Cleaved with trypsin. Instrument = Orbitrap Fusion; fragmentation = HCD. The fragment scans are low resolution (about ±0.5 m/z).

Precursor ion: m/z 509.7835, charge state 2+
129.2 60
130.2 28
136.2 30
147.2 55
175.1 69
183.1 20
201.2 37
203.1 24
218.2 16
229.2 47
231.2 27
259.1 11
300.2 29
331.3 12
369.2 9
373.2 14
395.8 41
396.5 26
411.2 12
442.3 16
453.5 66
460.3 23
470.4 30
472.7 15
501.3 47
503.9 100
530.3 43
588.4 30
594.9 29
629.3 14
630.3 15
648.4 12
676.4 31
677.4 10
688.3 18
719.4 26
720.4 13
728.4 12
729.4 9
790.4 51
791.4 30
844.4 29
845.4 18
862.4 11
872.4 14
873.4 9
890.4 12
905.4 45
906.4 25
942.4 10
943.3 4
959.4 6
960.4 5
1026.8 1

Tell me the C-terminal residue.
Lysine [K].

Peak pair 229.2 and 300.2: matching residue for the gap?
Gap: 71.0 | Match: alanine (A) | Residue mass: 71.0

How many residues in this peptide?
A total of 9 residues.

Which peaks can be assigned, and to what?
147.2 is y1 +K, 218.2 is y2 +A, 331.3 is y3 +L, 460.3 is y4 +E, 588.4 is y5 +K, 719.4 is y6 +M, 790.4 is y7 +A, 395.8 is y7 2+, 905.4 is y8 +D, 453.5 is y8 2+, 229.2 is b2 +LD, 300.2 is b3 +A, 688.3 is b6 +MKE, 872.4 is b8 +LA, 129.2 is y1-H2O, 442.3 is y4-H2O, 201.2 is a2, 501.3 is p-H2O 2+, 720.4 is y6 isotope, 791.4 is y7 isotope, 873.4 is b8 isotope, 906.4 is y8 isotope

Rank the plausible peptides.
{"LDAMKELAK": "99%"}

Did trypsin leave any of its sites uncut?
Cleavage was missed after K5, for a total of 1.

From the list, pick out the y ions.
y1, y2, y3, y4, y5, y6, y7 and y8.

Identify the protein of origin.
Engulfment and cell motility protein 2 (ELMO2, Q96JJ3), residues 101 to 109.

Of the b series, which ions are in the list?
b2, b3, b6 and b8.